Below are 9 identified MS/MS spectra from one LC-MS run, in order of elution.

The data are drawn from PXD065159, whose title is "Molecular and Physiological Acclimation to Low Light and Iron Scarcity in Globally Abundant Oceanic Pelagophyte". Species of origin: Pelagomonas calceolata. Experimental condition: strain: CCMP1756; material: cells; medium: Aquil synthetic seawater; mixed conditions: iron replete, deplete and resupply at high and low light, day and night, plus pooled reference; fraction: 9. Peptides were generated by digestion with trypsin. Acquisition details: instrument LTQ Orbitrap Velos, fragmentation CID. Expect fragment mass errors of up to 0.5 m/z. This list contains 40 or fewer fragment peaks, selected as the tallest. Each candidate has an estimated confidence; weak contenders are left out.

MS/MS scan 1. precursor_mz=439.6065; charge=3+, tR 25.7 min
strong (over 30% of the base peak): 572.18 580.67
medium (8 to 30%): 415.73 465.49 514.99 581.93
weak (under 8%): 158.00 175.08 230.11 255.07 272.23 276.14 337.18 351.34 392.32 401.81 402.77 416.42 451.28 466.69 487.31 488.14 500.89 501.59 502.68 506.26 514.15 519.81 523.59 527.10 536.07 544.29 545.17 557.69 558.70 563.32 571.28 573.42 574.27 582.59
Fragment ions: y1 +R = 175.08, b3 2+ +(+229.16)-NK(+229.16)E = 415.73, b4 2+ +V = 465.49, b5 2+ +V = 514.99, b6 2+ +N = 572.18
ID: (+229.16)-NK(+229.16)EVVNR (secure)
Share of listed intensity explained: 33%
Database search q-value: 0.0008
Protein's organism: Pelagomonas calceolata

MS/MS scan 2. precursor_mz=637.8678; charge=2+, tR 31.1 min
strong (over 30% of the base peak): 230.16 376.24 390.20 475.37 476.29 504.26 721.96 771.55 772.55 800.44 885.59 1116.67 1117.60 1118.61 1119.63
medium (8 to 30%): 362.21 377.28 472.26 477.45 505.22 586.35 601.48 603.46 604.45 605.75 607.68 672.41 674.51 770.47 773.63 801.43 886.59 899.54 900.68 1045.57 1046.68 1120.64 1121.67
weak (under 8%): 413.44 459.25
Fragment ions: y1 +K(+229.16) = 376.24, y2 +V = 475.37, y3 +Q = 603.46, y4 +A = 674.51, y5 +P = 771.55, y6 +N = 885.59, b1 +(+229.16)-C(+57.02) = 390.20, b2 +N = 504.26, b3 +P = 601.48, b4 +A = 672.41, b5 +Q = 800.44, b6 +V = 899.54, y3-NH3 = 586.35, a1 = 362.21, a2 = 476.29, y1 13C = 377.28, b2 13C = 505.22, y3 13C = 604.45, y5 13C = 772.55, b5 13C = 801.43, y6 13C = 886.59, b6 13C = 900.68
ID: (+229.16)-C(+57.02)NPAQVK(+229.16) (secure)
Share of listed intensity explained: 66%
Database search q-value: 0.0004
Protein's organism: Pelagomonas calceolata

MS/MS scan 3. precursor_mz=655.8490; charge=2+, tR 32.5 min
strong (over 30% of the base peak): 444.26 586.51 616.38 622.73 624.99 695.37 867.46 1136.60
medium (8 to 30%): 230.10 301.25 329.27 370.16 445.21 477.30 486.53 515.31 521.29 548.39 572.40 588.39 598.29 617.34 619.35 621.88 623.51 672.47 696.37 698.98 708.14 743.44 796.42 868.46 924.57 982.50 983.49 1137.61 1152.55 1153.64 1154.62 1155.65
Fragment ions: y5 = 598.29, y6 +P = 695.37, y7 +T = 796.42, y8 +A = 867.46, y9 +D = 982.50, b1 +(+229.16)-V = 329.27, b2 +D = 444.26, b3 +A = 515.31, b4 +T = 616.38, b7 +PPN = 924.57, b9 +PD = 1136.60, y3-NH3 = 370.16, a1 = 301.25, a4 = 588.39, b2 13C = 445.21, b4 13C = 617.34, y6 13C = 696.37, y8 13C = 868.46, y9 13C = 983.49, b9 13C = 1137.61
ID: (+229.16)-VDATPPNPDR (secure)
Share of listed intensity explained: 59%
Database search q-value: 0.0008
Protein's organism: Pelagomonas calceolata

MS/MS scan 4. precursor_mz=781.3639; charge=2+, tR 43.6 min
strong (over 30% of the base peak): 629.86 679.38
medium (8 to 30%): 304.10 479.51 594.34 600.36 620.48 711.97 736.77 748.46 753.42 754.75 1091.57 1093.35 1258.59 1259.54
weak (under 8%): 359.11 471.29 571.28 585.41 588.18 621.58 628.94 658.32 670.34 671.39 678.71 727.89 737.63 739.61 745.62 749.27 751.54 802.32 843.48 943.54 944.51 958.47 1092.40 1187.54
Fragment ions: y3 +VDA = 304.10, y12 = 1091.57, b2 +(+229.16)-QL = 471.29, b3 +E = 600.36, b4 +A = 671.39, b6 +GD = 843.48, b7 +D = 958.47, b10 +GGD = 1187.54, b11 +A = 1258.59, y12 13C = 1092.40, b11 13C = 1259.54
ID: (+229.16)-QLEAGDDGGDAVDA (probable)
Share of listed intensity explained: 17%
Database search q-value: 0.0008

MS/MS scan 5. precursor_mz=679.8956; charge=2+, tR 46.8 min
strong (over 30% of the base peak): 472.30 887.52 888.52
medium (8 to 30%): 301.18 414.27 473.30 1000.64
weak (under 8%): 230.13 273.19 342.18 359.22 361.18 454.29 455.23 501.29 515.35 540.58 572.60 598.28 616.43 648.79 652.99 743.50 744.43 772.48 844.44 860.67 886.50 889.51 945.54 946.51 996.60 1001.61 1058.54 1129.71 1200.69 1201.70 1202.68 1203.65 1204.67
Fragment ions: y3 +PSR = 359.22, y4 +L = 472.30, y7 +GVD = 743.50, y8 +T = 844.44, y9 +T = 945.54, y10 +L = 1058.54, b1 +(+229.16)-A = 301.18, b2 +L = 414.27, b3 +T = 515.35, b4 +T = 616.43, b6 +GV = 772.48, b7 +D = 887.52, b8 +L = 1000.64, y3-NH3 = 342.18, y4-H2O = 454.29, a1 = 273.19, b7 13C = 888.52, y9 13C = 946.51, b8 13C = 1001.61
ID: (+229.16)-ALTTGVDLPSR (secure)
Share of listed intensity explained: 73%
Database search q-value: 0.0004
Protein's organism: Pelagomonas calceolata

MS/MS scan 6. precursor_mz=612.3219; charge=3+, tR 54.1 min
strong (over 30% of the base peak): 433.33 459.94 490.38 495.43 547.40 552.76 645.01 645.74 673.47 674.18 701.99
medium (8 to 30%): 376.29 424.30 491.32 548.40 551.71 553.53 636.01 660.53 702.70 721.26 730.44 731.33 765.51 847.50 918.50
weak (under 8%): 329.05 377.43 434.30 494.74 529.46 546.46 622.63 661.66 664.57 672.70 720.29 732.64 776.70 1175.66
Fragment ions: y1 +K(+229.16) = 376.29, y2 +G = 433.33, y3 +G = 490.38, y4 +G = 547.40, y5 +I = 660.53, y9 2+ = 494.74, y12 2+ +C(+57.02)AA = 645.74, b5 = 847.50, b6 +A = 918.50, b8 2+ +AD = 552.76, b9 +A = 1175.66, b10 2+ +I = 645.01, b11 2+ +G = 673.47, b12 2+ +G = 701.99, y4-H2O = 529.46, b10-H2O 2+ = 636.01, b11-H2O 2+ = 664.57, y2 13C = 434.30, y3 13C = 491.32, y4 13C = 548.40, y5 13C = 661.66
ID: (+229.16)-EWC(+57.02)AAAADAIGGGK(+229.16) (secure)
Share of listed intensity explained: 66%
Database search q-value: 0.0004
Protein's organism: Pelagomonas calceolata

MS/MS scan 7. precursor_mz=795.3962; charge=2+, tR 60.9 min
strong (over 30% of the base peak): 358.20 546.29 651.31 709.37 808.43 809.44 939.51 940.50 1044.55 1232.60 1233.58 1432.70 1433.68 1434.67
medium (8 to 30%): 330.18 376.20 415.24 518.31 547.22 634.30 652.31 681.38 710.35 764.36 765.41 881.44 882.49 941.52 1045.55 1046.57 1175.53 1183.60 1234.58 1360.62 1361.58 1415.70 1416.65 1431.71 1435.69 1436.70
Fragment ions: y5 = 651.31, y7 +VM = 881.44, y8 +Y = 1044.55, y9 +M = 1175.53, y10 +G = 1232.60, b1 +(+229.16)-Q = 358.20, b2 +G = 415.24, b3 +M = 546.29, b4 +Y = 709.37, b5 +V = 808.43, b6 +M = 939.51, b8 +PF = 1183.60, b10 +MT = 1415.70, y5-NH3 = 634.30, y6-H2O = 764.36, y6-NH3 = 765.41, a1 = 330.18, a3 = 518.31, a4 = 681.38, b3 13C = 547.22, y5 13C = 652.31, b4 13C = 710.35, b5 13C = 809.44, y7 13C = 882.49, b6 13C = 940.50, y8 13C = 1045.55, y10 13C = 1233.58, b10 13C = 1416.65
ID: (+229.16)-QGMYVMPFMTR (secure)
Share of listed intensity explained: 74%
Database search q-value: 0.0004
Protein's organism: Pelagomonas calceolata

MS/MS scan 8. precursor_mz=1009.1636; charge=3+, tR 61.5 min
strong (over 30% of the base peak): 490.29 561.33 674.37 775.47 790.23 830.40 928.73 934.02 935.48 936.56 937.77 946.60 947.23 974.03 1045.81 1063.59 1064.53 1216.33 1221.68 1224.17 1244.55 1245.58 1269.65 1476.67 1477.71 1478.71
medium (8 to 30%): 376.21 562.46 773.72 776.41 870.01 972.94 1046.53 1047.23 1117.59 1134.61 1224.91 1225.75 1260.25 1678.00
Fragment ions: y1 +K(+229.16) = 376.21, y2 +N = 490.29, y3 +A = 561.33, y4 +I = 674.37, y5 +T = 775.47, y6 +C(+57.02) = 935.48, y8 +GA = 1063.59, y9 +A = 1134.61, y10 +S = 1221.68, y24 3+ = 934.02, b11 = 1244.55, b13 +TM = 1476.67, b17 2+ = 946.60, b20 2+ +AGA = 1045.81, b18-H2O 2+ = 972.94, b23-H2O 2+ = 1224.17, b14-H2O 2+ or b14-NH3 2+ = 773.72, y9-NH3 or b21-NH3 2+ = 1117.59, y3 13C = 562.46, y5 13C = 776.41, y6 13C = 936.56, y8 13C = 1064.53, b11 13C = 1245.58, b13 13C = 1477.71
ID: (+42.01)-ALPGMADDRFQTMSLQSAGAC(+57.02)TIANK(+229.16) (probable)
Share of listed intensity explained: 68%
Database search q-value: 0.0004

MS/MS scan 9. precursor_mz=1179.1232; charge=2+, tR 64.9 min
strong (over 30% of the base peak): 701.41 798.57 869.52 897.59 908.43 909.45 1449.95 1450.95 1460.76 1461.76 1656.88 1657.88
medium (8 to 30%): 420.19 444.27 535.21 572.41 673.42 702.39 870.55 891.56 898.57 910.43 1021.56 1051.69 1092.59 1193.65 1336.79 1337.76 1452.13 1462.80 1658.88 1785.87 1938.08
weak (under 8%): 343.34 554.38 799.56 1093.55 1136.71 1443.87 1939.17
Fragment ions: y3 +NMR = 420.19, y4 +D = 535.21, y7 +PFE = 908.43, y8 +I = 1021.56, y9 +A = 1092.59, y10 +T = 1193.65, y13 +PGI = 1460.76, y15 +PV = 1656.88, y16 +E = 1785.87, b1 +(+229.16)-L = 343.34, b2 +T = 444.27, b3 +Q = 572.41, b4 +E = 701.41, b5 +P = 798.57, b6 +V = 897.59, b8 +PG = 1051.69, b11 +ITA = 1336.79, b12 +I = 1449.95, b16 = 1938.08, y13-NH3 = 1443.87, b3-H2O = 554.38, a4 = 673.42, a6 = 869.52, a9 = 1136.71, b4 13C = 702.39, b5 13C = 799.56, b6 13C = 898.57, y7 13C = 909.45, y9 13C = 1093.55, b11 13C = 1337.76, b12 13C = 1450.95, y13 13C = 1461.76, y15 13C = 1657.88, b16 13C = 1939.17
ID: (+229.16)-LTQEPVPGITAIPFEDNMR (secure)
Share of listed intensity explained: 92%
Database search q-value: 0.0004
Protein's organism: Pelagomonas calceolata